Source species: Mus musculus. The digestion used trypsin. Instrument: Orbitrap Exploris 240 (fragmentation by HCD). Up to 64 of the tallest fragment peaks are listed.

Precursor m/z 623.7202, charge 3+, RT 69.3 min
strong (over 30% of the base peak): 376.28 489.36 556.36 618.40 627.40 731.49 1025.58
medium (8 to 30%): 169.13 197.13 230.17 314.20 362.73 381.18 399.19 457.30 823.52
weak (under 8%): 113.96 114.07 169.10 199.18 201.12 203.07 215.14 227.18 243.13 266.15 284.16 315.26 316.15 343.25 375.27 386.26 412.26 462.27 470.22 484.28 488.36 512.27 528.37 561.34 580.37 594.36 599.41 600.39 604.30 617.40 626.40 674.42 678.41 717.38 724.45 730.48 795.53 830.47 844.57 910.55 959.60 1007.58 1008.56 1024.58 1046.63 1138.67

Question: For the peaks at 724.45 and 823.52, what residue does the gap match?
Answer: Observed 99.07, residue mass 99.07, matched to valine (V).

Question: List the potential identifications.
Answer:
1) [TMT6plex]-LNVAPVSDIIEIK[TMT6plex]	very strong

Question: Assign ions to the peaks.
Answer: 169.10 [int. AP] | 169.13 [int. PV-CO] | 197.13 [int. PV] | 199.18 [int. II-CO] | 203.07 [int. SD] | 215.14 [int. IE-CO] | 227.18 [int. II] | 230.17 [intact tag] | 243.13 [int. IE] | 266.15 [int. PVS-H2O] | 284.16 [int. PVS] | 315.26 [a1] | 316.15 [int. SDI] | 343.25 [b1] | 376.28 [y1] | 399.19 [int. PVSD] | 457.30 [b2] | 489.36 [y2] | 512.27 [int. PVSDI] | 528.37 [a3] | 556.36 [b3] | 599.41 [a4] | 600.39 [y3-H2O] | 618.40 [y3] | 627.40 [b4] | 724.45 [b5] | 731.49 [y4] | 795.53 [a6] | 823.52 [b6] | 844.57 [y5] | 910.55 [b7] | 959.60 [y6] | 1007.58 [b8-H2O] | 1008.56 [b8-NH3] | 1025.58 [b8] | 1046.63 [y7] | 1138.67 [b9]